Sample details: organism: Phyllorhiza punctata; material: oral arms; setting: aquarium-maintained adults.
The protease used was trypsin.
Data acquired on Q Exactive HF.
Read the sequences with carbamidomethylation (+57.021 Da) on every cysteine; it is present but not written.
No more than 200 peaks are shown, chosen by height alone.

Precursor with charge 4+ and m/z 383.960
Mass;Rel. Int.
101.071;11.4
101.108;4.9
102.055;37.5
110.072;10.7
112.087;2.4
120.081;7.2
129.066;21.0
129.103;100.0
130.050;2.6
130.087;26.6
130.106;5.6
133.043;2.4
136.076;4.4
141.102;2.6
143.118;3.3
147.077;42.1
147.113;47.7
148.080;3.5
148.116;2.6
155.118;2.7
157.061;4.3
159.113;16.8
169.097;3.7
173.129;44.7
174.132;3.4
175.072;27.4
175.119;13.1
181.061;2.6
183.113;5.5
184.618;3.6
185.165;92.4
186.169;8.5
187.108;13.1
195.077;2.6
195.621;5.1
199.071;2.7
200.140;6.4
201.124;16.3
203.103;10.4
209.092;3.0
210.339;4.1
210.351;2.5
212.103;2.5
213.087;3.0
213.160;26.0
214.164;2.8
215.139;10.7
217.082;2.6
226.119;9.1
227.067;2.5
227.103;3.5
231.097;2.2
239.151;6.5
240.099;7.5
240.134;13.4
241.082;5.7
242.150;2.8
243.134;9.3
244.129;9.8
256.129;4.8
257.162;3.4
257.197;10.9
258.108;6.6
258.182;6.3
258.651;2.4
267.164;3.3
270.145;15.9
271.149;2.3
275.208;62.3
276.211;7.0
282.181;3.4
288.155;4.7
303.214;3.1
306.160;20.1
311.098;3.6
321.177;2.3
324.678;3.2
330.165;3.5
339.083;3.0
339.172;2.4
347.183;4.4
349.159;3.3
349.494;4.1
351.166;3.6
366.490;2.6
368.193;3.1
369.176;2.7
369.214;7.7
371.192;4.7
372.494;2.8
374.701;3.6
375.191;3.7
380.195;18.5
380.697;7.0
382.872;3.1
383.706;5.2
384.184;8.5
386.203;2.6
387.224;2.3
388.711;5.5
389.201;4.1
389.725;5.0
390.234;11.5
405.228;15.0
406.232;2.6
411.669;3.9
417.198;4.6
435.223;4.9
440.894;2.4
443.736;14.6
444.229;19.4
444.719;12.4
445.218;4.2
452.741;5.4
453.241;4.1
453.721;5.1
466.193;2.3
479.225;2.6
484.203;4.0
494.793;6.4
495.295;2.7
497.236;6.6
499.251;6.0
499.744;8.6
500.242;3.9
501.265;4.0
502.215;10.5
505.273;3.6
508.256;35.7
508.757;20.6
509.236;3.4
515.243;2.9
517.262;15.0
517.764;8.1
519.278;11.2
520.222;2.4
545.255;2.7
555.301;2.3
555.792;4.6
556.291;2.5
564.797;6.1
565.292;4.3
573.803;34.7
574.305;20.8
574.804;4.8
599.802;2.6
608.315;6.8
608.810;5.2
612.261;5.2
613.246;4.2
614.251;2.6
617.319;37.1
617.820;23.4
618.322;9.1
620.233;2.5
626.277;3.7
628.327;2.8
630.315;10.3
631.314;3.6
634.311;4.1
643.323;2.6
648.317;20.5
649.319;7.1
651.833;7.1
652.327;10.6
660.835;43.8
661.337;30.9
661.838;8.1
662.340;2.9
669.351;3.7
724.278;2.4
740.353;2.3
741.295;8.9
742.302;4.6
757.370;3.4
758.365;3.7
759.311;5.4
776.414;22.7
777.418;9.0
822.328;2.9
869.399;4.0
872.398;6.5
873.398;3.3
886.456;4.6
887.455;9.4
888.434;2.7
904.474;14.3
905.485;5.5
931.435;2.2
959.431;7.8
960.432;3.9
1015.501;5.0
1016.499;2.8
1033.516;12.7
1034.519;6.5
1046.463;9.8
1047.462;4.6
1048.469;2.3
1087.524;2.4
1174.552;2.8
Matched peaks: y(1) at 147.113, y(2) at 303.214, y(4) at 519.278, y(5) at 648.317, y(6) at 776.414, y(6)++ at 388.711, y(7) at 904.474, y(7)++ at 452.741, y(8) at 1033.516, y(8)++ at 517.262, y(9)++ at 573.803, y(10)++ at 617.319, y(11)++ at 660.835, y(11)+++ at 440.894, b(2) at 213.160, b(4) at 387.224, y(1)-H2O at 129.103, y(1)-NH3 at 130.087, y(5)-H2O at 630.315, y(6)-NH3++ at 380.195, y(7)-H2O at 886.456, y(7)-NH3 at 887.455, y(7)-H2O++ at 443.736, y(7)-NH3++ at 444.229, y(8)-H2O at 1015.501, y(8)-H2O++ at 508.256, y(9)-H2O++ at 564.797, y(10)-H2O++ at 608.315, y(11)-H2O++ at 651.833, y(11)-NH3++ at 652.327, b(3)-H2O at 282.181, b(4)-H2O at 369.214, a(2) at 185.165, internal-SIE at 330.165, internal-IEQ at 371.192, internal-EQKE at 515.243, immonium Q at 101.071, immonium K at 101.108, immonium E at 102.055, immonium R-NH3 at 112.087, y(1)-H2O 13C at 130.106, y(1) 13C at 148.116, a(2) 13C at 186.169, b(2) 13C at 214.164, y(6)-NH3++ 13C at 380.697, y(7)++ 13C at 453.241, y(8)-H2O++ 13C at 508.757, y(8)++ 13C at 517.764, y(9)++ 13C at 574.305, y(9)++ 13C2 at 574.804, y(10)++ 13C at 617.820, y(10)++ 13C2 at 618.322, y(5)-H2O 13C at 631.314, y(5) 13C at 649.319, y(11)++ 13C at 661.337, y(11)++ 13C2 at 661.838, y(11)++ 13C3 at 662.340, y(6) 13C at 777.418, y(7) 13C at 905.485, y(8)-H2O 13C at 1016.499, y(8) 13C at 1034.519
Proposed peptide: IVSSIEQKEESRK
Probability: 90%
Chemical formula: C64H113N19O24; Precursor neutral mass: 1531.811 Da; Order not fixed by the main ion series: I1-V2, E10-S11